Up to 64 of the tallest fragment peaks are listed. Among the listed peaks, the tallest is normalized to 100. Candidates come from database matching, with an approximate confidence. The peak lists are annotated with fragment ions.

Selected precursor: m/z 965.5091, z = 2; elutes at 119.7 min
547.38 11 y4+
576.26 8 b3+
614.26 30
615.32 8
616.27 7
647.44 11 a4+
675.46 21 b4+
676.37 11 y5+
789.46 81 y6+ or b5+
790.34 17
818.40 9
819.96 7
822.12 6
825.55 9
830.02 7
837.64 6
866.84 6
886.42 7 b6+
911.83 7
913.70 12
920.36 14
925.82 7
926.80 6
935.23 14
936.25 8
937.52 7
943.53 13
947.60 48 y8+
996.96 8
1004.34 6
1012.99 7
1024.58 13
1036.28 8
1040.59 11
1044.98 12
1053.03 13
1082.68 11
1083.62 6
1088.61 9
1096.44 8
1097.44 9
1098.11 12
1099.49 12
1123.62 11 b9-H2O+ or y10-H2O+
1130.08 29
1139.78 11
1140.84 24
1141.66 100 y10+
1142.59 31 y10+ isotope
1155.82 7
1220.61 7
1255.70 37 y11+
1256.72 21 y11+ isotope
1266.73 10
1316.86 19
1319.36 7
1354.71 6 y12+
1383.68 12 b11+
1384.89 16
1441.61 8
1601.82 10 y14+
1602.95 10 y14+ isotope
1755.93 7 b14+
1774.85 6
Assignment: (+229.16)-VC(+57.02)SVNPPSAIEMQLR, probability 0.99
Mods: a TMT 6/10/11-plex tag on the N-terminus and carbamidomethylation on C2 | Calculated monoisotopic mass: 1929.0015 Da | Mass error: +1.1 ppm | Bond coverage: 9 of 14 | Residues the ladder does not order: C2-S3, S8-I10, M12-L14

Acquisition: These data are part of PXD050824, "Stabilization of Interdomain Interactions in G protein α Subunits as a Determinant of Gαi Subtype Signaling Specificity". Source species: Homo sapiens. Cleaved with trypsin. Measured on Orbitrap Fusion (CID). Fragment masses are of low resolution, good to about 0.5 m/z.